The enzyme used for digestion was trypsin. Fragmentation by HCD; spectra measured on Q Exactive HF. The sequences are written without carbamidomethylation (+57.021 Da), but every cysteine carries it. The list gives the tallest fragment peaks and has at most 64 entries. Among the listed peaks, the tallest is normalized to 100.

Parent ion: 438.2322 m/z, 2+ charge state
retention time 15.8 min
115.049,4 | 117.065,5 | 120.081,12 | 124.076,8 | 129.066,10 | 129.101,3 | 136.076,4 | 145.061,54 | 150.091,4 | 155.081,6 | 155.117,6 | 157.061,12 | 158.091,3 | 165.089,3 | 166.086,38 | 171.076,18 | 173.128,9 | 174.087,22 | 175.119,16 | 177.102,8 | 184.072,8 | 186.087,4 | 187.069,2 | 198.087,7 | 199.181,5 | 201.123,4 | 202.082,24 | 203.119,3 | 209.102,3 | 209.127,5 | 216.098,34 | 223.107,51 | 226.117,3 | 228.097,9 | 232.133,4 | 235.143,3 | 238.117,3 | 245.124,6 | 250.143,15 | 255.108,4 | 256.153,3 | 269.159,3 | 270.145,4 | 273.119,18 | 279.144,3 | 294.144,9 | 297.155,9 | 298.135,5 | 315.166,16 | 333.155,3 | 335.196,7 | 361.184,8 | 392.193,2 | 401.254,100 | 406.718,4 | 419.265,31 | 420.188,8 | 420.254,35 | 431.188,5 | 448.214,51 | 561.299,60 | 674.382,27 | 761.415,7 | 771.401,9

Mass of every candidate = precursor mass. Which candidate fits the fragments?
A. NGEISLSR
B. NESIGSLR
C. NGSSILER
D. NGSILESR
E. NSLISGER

Answer: E
Per candidate, the matched b and y ions number 2 for A, 2 for B, 2 for C, 2 for D and 8 for E.

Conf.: almost certain, 99%
Identified fragments:
y1-NH3 158.091
a2 174.087
y1 175.119
b2-H2O 184.072
b2 202.082
y4-NH3++ 216.098
b3-H2O 297.155
b3 315.166
y3 361.184
y4-NH3 431.188
y4 448.214
y5 561.299
y6 674.382
y7 761.415